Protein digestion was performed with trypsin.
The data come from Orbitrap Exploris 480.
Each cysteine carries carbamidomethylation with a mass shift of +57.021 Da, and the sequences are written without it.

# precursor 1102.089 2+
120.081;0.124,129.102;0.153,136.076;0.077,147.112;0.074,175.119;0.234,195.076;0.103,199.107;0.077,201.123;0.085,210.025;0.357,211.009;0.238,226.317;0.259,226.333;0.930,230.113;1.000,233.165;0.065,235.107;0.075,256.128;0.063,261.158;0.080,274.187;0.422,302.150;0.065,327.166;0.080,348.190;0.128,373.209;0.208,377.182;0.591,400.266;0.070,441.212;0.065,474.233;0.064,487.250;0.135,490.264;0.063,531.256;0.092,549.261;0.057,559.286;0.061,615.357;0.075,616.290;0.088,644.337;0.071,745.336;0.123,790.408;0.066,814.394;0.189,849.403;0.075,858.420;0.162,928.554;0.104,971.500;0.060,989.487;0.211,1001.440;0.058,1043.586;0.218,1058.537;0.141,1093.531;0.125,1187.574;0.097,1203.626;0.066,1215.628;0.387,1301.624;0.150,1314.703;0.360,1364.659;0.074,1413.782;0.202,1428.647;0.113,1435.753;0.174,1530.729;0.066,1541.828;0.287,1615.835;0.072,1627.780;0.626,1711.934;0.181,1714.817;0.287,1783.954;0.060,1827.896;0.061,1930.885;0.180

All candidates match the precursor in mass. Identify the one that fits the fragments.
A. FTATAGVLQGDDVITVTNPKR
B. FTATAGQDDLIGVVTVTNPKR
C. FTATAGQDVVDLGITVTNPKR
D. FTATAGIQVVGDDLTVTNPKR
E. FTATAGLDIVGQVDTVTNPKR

D
b and y ion matches: 7 for A, 5 for B, 6 for C, 12 for D and 6 for E.

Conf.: 0.99
Fragment annotation: 175.119 y1 | 400.266 y3 | 615.357 y5 | 928.554 y8 | 1043.586 y9 | 1215.628 y11 | 1314.703 y12 | 1413.782 y13 | 1541.828 y14 | 1711.934 y16 | 549.261 b6 | 790.408 b8 | 302.150 b3-H2O | 474.233 b5-H2O | 531.256 b6-H2O | 644.337 b7-H2O | 230.113 internal-TAG | 120.081 imm. F